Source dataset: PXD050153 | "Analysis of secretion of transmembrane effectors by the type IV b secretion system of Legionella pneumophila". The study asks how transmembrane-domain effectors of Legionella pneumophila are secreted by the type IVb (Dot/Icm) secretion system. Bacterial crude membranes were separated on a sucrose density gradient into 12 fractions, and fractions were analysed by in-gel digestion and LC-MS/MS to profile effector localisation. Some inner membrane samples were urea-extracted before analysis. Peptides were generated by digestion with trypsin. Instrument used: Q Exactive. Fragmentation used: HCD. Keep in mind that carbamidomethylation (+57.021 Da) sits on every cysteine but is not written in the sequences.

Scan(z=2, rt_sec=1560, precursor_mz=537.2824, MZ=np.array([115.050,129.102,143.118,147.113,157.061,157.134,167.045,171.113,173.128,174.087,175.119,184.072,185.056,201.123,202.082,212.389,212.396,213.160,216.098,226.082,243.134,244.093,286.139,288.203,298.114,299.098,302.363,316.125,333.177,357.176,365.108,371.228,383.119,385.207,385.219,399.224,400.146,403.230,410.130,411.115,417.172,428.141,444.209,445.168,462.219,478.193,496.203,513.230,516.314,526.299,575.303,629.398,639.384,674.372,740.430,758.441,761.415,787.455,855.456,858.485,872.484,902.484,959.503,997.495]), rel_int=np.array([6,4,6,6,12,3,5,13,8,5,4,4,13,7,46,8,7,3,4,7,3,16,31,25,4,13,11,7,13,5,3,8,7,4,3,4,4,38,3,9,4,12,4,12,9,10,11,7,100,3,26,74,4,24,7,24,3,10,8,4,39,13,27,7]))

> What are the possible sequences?
SNNEIIDRI
Confidence: 99%

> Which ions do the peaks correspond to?
174.087: a2 | 184.072: b2-H2O | 185.056: b2-NH3 | 202.082: b2 | 216.098: int NE-CO | 226.082: int NE-H2O | 243.134: int EI | 244.093: int NE | 288.203: y2 | 298.114: b3-H2O | 299.098: b3-NH3 | 316.125: b3 | 357.176: int NEI | 385.219: y3-H2O | 403.230: y3 | 417.172: a4 | 428.141: b4-NH3 | 445.168: b4 | 516.314: y4 | 629.398: y5 | 740.430: y6-H2O | 758.441: y6 | 855.456: y7-NH3 | 872.484: y7
Looks chimeric with: LGDLVLEGEK (2+, m/z 536.80): 147.113: y1 | 171.113: b2 | 286.139: b3 | 333.177: y3 | 399.224: b4 | 462.219: y4 | 575.303: y5 | 674.372: y6 | 787.455: y7 | 902.484: y8 | 959.503: y9